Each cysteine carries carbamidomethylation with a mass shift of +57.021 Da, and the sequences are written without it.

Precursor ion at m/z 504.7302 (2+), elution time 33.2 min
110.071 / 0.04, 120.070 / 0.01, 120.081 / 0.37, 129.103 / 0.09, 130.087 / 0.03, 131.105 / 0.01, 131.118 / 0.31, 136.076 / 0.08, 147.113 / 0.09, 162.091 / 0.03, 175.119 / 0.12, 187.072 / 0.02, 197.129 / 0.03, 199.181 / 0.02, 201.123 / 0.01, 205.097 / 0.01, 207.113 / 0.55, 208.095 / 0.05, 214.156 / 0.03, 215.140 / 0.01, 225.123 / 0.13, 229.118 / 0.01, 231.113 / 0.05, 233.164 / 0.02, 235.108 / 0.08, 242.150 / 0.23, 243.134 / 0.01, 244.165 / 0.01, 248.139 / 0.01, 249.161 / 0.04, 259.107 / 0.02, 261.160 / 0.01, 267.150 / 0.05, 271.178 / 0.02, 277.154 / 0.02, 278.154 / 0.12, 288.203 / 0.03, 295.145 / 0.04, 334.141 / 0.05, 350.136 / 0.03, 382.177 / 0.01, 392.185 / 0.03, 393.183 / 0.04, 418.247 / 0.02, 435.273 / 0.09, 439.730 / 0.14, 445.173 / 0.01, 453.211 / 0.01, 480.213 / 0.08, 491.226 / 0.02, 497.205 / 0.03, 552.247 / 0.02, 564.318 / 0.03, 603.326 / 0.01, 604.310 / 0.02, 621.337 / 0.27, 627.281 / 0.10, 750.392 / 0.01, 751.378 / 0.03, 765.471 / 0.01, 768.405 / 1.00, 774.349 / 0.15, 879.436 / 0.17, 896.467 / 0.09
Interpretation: SFFFSDMK
Certainty: 99%
Theoretical neutral mass: 1007.4423 Da | Explained intensity: 33% | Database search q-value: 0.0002 | Measured neutral mass: 1007.446 Da | Order taken from the database: S1-F2
Fragment ions:
110.071 / 0.04 (?), 120.070 / 0.01 (?), 120.081 / 0.37 (F immonium), 129.103 / 0.09 (y1-H2O), 130.087 / 0.03 (y1-NH3), 131.105 / 0.01 (?), 131.118 / 0.31 (?), 136.076 / 0.08 (?), 147.113 / 0.09 (y1), 162.091 / 0.03 (?), 175.119 / 0.12 (?), 187.072 / 0.02 (?), 197.129 / 0.03 (?), 199.181 / 0.02 (?), 201.123 / 0.01 (?), 205.097 / 0.01 (?), 207.113 / 0.55 (a2), 208.095 / 0.05 (?), 214.156 / 0.03 (?), 215.140 / 0.01 (?), 225.123 / 0.13 (?), 229.118 / 0.01 (?), 231.113 / 0.05 (?), 233.164 / 0.02 (?), 235.108 / 0.08 (b2), 242.150 / 0.23 (?), 243.134 / 0.01 (?), 244.165 / 0.01 (?), 248.139 / 0.01 (?), 249.161 / 0.04 (?), 259.107 / 0.02 (?), 261.160 / 0.01 (?), 267.150 / 0.05 (?), 271.178 / 0.02 (?), 277.154 / 0.02 (?), 278.154 / 0.12 (y2), 288.203 / 0.03 (?), 295.145 / 0.04 (?), 334.141 / 0.05 (?), 350.136 / 0.03 (FSD internal), 382.177 / 0.01 (b3), 392.185 / 0.03 (?), 393.183 / 0.04 (y3), 418.247 / 0.02 (?), 435.273 / 0.09 (?), 439.730 / 0.14 (?), 445.173 / 0.01 (?), 453.211 / 0.01 (?), 480.213 / 0.08 (y4), 491.226 / 0.02 (?), 497.205 / 0.03 (FFSD internal), 552.247 / 0.02 (?), 564.318 / 0.03 (?), 603.326 / 0.01 (?), 604.310 / 0.02 (?), 621.337 / 0.27 (?), 627.281 / 0.10 (y5), 750.392 / 0.01 (?), 751.378 / 0.03 (?), 765.471 / 0.01 (?), 768.405 / 1.00 (?), 774.349 / 0.15 (y6), 879.436 / 0.17 (?), 896.467 / 0.09 (?)
Probable co-eluting peptide: LQFGEFIR (2+), giving 175.119: y1 | 242.150: b2 | 288.203: y2 | 435.273: y3 | 564.318: y4 | 621.337: y5 | 768.405: y6 | 896.467: y7

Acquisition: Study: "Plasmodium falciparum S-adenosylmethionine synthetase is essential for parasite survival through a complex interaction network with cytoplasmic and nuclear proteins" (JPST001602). Sample conditions: organism: Plasmodium falciparum; strain: NF54; extract: streptavidin pull-down of biotinylated proteins; method: nanoLC-MS/MS Orbitrap Exploris 480 DDA positive mode. Digested with trypsin. Fragmentation was carried out by HCD.